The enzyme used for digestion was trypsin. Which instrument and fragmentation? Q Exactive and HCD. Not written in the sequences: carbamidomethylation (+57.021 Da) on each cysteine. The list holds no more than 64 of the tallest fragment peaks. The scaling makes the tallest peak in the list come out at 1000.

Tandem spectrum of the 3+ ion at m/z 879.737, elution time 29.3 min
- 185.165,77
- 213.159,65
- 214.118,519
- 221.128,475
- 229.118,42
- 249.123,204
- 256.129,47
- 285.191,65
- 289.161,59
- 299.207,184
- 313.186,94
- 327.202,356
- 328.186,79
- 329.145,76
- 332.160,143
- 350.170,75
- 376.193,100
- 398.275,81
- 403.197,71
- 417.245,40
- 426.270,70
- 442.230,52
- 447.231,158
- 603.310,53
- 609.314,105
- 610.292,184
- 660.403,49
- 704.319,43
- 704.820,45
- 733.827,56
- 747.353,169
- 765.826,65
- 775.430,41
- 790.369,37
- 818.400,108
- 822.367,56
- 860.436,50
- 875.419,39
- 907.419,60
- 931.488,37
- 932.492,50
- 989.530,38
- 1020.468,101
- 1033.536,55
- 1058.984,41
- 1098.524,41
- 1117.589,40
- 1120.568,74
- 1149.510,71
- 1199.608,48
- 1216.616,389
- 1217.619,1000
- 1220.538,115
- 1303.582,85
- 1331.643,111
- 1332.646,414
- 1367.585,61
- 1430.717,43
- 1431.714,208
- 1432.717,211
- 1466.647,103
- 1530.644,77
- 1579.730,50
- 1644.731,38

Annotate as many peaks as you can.
221.128 a2 | 249.123 b2 | 610.292 y6 | 747.353 y7 | 447.231 y5 | 332.160 b3-18 | 1220.538 y11 | 1466.647 y13-64 | 1020.468 y9 | 376.193 y4 | 1303.582 y12-64 | 1530.644 y13 | 350.170 b3 | 1149.510 y10 | 403.197 b4-18 | 765.826 y13^2 | 1367.585 y12 | 907.419 y16^2 | 289.161 y3 | 733.827 y13-64^2 | 822.367 y14^2 | 860.436 y8 | 1579.730 y14-64 | 875.419 y16-64^2 | 790.369 y14-64^2

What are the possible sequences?
TFTATSSQGLLYM(ox)AECLHYASGGR (almost certain)

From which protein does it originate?
Pyruvate flavodoxin/ferredoxin oxidoreductase domain protein (Cthe_2796, A3DJ66, Acetivibrio thermocellus), residues 76 to 99.

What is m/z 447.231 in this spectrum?
m/z 447.231 = y5; the last 5 residues (ASGGR), charge 1+.

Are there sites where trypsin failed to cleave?
Zero.